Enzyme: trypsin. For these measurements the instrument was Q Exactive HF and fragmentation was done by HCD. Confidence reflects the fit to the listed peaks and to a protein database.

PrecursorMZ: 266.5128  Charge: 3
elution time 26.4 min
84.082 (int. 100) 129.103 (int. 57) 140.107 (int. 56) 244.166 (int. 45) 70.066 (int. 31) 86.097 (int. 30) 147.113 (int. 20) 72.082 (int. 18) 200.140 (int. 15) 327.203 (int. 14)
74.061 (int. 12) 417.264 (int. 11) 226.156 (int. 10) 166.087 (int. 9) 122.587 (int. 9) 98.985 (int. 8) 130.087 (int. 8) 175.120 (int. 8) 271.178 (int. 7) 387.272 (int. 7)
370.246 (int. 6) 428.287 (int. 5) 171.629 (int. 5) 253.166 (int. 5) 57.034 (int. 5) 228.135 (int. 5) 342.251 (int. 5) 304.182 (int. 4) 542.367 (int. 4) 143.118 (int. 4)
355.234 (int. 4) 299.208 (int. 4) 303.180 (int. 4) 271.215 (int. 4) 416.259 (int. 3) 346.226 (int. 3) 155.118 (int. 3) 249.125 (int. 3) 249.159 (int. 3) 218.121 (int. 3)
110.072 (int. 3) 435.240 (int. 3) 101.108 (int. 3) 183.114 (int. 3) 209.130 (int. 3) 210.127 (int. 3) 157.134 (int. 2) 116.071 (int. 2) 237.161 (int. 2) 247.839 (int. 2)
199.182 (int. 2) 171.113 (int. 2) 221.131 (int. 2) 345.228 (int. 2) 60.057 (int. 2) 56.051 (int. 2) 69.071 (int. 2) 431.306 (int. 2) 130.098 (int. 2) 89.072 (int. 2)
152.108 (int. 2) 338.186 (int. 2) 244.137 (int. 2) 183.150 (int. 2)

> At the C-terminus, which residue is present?
The residue is lysine (K).

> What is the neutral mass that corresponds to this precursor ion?
First m/z − 1.00728, then × 3: 796.517 Da.

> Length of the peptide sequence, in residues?
Length: 7 residues.

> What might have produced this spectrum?
AKAVK[+56.0262]PK
Match confidence: high, 90%

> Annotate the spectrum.
* 70.07 = imm. P
* 72.08 = imm. V
* 74.06 = y1++
* 84.08 = imm. K-NH3
* 101.11 = imm. K
* 122.59 = y2++
* 129.10 = y1-H2O
* 130.09 = y1-NH3
* 147.11 = y1
* 183.11 = b2-NH3
* 200.14 = b2
* 226.16 = y2-H2O
* 244.17 = y2
* 253.17 = b3-H2O
* 271.18 = b3
* 299.21 = internal KAV
* 342.25 = a4
* 355.23 = y6-NH3++
* 370.25 = b4
* 428.29 = y3

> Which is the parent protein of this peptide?
Histone H1.4 (H1-4, P10412), residues 191 to 197; the same sequence is also encoded elsewhere (other genes: 2).

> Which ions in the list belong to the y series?
y1, y2 and y3.

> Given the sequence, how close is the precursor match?
Compared with the calculated m/z (266.5130), the error amounts to -0.6 ppm.

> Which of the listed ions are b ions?
b2, b3 and b4.